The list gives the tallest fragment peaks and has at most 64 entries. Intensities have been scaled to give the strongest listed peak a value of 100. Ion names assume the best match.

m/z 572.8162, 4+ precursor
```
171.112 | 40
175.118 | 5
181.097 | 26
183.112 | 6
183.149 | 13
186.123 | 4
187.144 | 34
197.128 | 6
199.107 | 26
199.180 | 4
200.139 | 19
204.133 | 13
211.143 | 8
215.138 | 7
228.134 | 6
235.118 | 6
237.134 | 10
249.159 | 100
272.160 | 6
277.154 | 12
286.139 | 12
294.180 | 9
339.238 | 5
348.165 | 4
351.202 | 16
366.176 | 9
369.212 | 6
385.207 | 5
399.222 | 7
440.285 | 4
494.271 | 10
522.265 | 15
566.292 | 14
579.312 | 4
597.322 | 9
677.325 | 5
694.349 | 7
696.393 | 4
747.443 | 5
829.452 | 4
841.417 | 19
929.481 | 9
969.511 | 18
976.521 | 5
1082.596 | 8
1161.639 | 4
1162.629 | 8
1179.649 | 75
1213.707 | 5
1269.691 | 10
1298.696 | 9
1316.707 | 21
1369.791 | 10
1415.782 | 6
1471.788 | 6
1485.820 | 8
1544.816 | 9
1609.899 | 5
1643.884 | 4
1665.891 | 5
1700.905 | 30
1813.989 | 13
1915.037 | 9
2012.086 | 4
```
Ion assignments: 204.133 y2 +GK, 351.202 y3 +F, 566.292 y5 +TN, 694.349 y6 +Q, 841.417 y7 +F, 969.511 y8 +K, 1082.596 y9 +L, 1179.649 y10 +P, 1316.707 y11 +H, 1415.782 y12 +V, 1544.816 y13 +E, 1643.884 y14 +V, 1700.905 y15 +G, 1813.989 y16 +L, 1915.037 y17 +T, 2012.086 y18 +P, 277.154 b2 +YI, 186.123 y2-H2O, 677.325 y6-NH3, 1161.639 y10-H2O, 1162.629 y10-NH3, 1298.696 y11-H2O, 249.159 a2, 171.112 internal LG, 181.097 internal PT-H2O, 183.149 internal IP-CO, 187.144 internal TL-CO, 197.128 internal TL-H2O, 199.107 internal PT, 211.143 internal IP, 215.138 internal TL, 235.118 internal HP, 237.134 internal VH, 272.160 internal TLG, 286.139 internal GVE, 339.238 internal PLK, 348.165 internal EVH-H2O, 366.176 internal EVH, 369.212 internal PTLG, 385.207 internal GVEV, 399.222 internal LGVE, 597.322 internal PTLGVE
Possible identities:
1) YIPTLGVEVHPLKFQTNFGK	99%
Calculated mass: 2287.2365 Da
Share of listed intensity explained: 80%
Bond coverage: 16 of 19
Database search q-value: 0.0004
Protein's organism: Plasmodium falciparum

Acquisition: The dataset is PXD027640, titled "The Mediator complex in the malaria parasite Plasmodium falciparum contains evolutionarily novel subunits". Source organism: Plasmodium falciparum 3D7. The study asks whether Plasmodium falciparum has a Mediator complex. It identifies interaction partners of the conserved Mediator subunit PfMed31 by co-immunoprecipitation of HA-tagged PfMed31 from parasites, followed by mass spectrometry. Only one pull-down run is deposited. Conditions of this sample: strain: 3D7; genotype: PfMed31 HA-tagged; treatment: bait: PfMed31-HA. The protease here was trypsin. The experiment used Q Exactive as its mass spectrometer.